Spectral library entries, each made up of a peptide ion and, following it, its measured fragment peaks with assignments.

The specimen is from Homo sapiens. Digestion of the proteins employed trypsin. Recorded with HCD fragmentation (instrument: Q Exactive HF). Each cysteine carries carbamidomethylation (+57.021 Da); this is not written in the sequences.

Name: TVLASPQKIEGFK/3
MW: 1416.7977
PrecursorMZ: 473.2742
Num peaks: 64
101.071 163 imm(Q)
102.055 40 imm(E)
110.072 522
115.087 57
120.081 246 imm(F)
128.107 91
129.102 330 y1-H2O
130.065 21
130.087 103 y1-NH3
133.043 40
136.075 113
143.118 67
147.113 139 y1
155.093 90
155.118 37
157.097 40 internal SP-CO
157.133 132 internal LA-CO
158.093 35
159.077 32 internal AS
173.128 999 a2
175.119 179
183.113 21 b2-H2O
185.092 21 internal SP
185.128 185 internal LA
185.165 66 internal VL-CO
191.118 20
201.123 188 b2
213.160 21 internal VL
226.118 103 internal PQ
249.098 53
263.979 46
265.995 100
266.125 77
272.162 21 internal LAS
276.065 34
305.161 46
322.187 20
351.201 64 y3
354.214 35 internal PQK
408.144 32
427.698 35
441.241 37
456.250 113
480.246 50 y4
498.341 32
508.283 39 y9-H2O++
517.287 150 y9++
530.339 35
552.805 49 y10++
565.221 32
582.342 66
593.329 69 y5
609.347 92 y11++
643.419 33
649.327 39
681.410 212
683.385 46
721.423 150 y6
809.466 189
832.450 33 y7-NH3
849.474 50 y7
854.376 30
946.537 138 y8
1033.549 57
ID confidence: firm, 99%

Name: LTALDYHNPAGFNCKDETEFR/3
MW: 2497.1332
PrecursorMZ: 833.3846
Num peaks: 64
175.119 230 y1
187.144 316 a2
197.129 539 b2-H2O
210.025 150
215.139 206 b2
252.109 311 internal HN
265.067 84
268.165 677 b3-H2O
286.176 200 b3
300.152 164
301.129 203 internal YH
322.187 716 y2
401.202 88 internal TALD
415.172 239 internal YHN
416.159 181 internal DYH
530.200 200 internal DYHN
542.740 133 y8++
552.282 319 y4
599.758 93 y9++
600.268 232
681.321 499 y5
701.802 194 y11++
702.305 237 y11++ 13C
714.317 367
737.328 87 y12++
738.331 226 y18+++
738.997 140
741.246 272
762.011 218 y19+++
768.360 184
768.865 462
777.349 148 y13-NH3++
785.851 845 y13++
787.374 85
796.026 240
796.347 999 y6
814.411 153 b7
815.390 156
823.906 207
824.906 209
842.875 373 y14++
911.410 324 y15++
911.900 474
924.441 423 y7
928.446 338 b8
984.429 92 y16-NH3++
992.932 244 y16++
1050.453 428 y17++
1084.482 387 y8
1085.468 153
1086.492 84
1107.485 197
1142.507 309 y19++
1193.021 146 y20++
1194.046 181
1198.518 365 y9
1345.579 84 y10
1346.594 90 y10 13C
1402.587 288 y11
1473.654 83 y12
1553.682 84 y13-NH3
1570.695 877 y13
1684.754 211 y14
1685.790 122 b15-NH3
ID confidence: firm, 99%

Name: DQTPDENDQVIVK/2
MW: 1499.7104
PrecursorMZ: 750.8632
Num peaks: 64
110.072 23
129.066 47
129.103 102 y1-H2O
130.086 121 y1-NH3
133.061 426
147.113 218 y1
159.077 23
171.113 22
185.092 47 internal PD-CO
199.071 36
209.056 44
213.087 126 internal PD
216.098 93 a2
217.082 61 internal DE-CO
226.082 111 b2-H2O
227.066 260 b2-NH3
244.093 999 b2
245.075 84 internal DE
246.180 140 y2
264.099 22
266.076 77
282.108 47
288.118 20
296.124 44
299.135 93
310.102 71
327.131 50 b3-H2O
328.113 118 b3-NH3
342.130 51 internal PDE
345.140 193 b3
359.265 129 y3
385.136 37
456.173 45 internal PDEN
458.334 57 y4
474.267 35
484.770 40
570.288 66 y10-NH3++
571.204 105
578.795 315 y10++
586.395 93 y5
609.404 55
620.318 77 y11-H2O++
629.321 100 y11++
682.234 38
699.250 86
701.414 45 y6
741.860 23 prec-H2O++
780.316 19
781.300 74
798.324 174
815.461 100 y7
894.387 37
911.412 113
926.520 48
944.507 143 y8
968.536 107
1010.481 78
1012.468 20
1042.501 19 y9-NH3
1059.536 165 y9
1060.522 55
1154.582 19
1156.585 667 y10
1257.636 112 y11
ID confidence: firm, 99%

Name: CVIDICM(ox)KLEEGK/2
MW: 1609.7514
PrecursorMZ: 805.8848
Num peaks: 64
120.081 86
129.102 187 y1-H2O
130.087 37 y1-NH3
133.043 51 a1
136.076 83
141.102 51
145.098 41
147.113 84 y1
159.091 39
169.097 76
175.119 48
178.053 107
187.089 32
204.134 171 y2
210.025 33
215.086 93
221.129 35
229.118 35 internal ID
232.088 36
232.111 999 a2
241.081 51 internal EE-H2O
259.093 30 internal EE
260.106 532 b2
260.130 32
291.144 90
315.167 44 y3-H2O
319.139 32
333.176 39 y3
373.190 83 b3
387.196 32
462.221 36 y4
488.217 172 b4
498.252 39
575.303 90 y5
589.297 32
619.797 31 y10++
644.338 45 y11-CH4SO++
644.826 37
676.333 49 y11++
683.503 41
700.361 34
704.077 44
765.366 41
773.910 46
774.390 45
778.640 38
786.438 35 y7-CH4SO
796.886 34
797.882 41
820.434 38
877.398 41
880.464 125
906.418 35
946.475 128
1010.465 121 y8
1059.546 96 y9-CH4SO
1060.544 113 y9-CH4SO 13C
1078.556 164
1123.548 82 y9
1155.677 92
1174.574 245 y10-CH4SO
1238.576 163 y10
1287.664 134 y11-CH4SO
1351.659 107 y11
ID confidence: firm, 99%